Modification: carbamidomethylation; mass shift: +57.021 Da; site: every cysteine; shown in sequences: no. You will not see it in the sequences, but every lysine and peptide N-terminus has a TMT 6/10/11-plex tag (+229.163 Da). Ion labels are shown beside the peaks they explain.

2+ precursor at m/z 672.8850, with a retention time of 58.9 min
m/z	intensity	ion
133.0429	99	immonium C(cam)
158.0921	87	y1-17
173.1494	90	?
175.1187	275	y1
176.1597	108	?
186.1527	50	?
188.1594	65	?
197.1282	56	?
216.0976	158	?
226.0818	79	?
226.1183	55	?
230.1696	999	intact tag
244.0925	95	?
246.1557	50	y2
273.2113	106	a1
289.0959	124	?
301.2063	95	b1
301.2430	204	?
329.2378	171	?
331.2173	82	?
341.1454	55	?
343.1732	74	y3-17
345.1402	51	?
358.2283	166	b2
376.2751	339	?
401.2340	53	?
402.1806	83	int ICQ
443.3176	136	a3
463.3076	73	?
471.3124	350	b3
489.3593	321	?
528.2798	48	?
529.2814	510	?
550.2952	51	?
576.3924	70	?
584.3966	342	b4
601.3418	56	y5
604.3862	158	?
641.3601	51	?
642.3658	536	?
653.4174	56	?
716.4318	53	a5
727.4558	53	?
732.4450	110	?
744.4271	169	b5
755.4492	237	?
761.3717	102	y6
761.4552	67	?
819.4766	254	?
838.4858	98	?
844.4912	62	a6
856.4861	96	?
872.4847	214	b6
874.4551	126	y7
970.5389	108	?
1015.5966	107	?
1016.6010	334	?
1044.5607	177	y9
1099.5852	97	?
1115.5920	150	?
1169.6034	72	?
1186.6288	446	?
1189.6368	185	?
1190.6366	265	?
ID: AGIICQLNAR [almost certain]
PTMs: only the fixed ones
Share of listed intensity explained: 37%
Protein: DNA replication licensing factor MCM4 (dpa, Q26454)
Position in protein: 603-612

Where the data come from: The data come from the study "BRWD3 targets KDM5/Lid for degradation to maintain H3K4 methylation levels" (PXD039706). The sample comes from Drosophila melanogaster. Sample details: material: embryos; time: 18-24 h after egg laying; extract: anti-HA immunoprecipitation; mixed conditions: BRWD3-HA IP and Oregon-R control IP, 3 replicates each. The digesting enzyme was trypsin. The mass spectrometer used was Orbitrap Fusion, with HCD as the fragmentation method.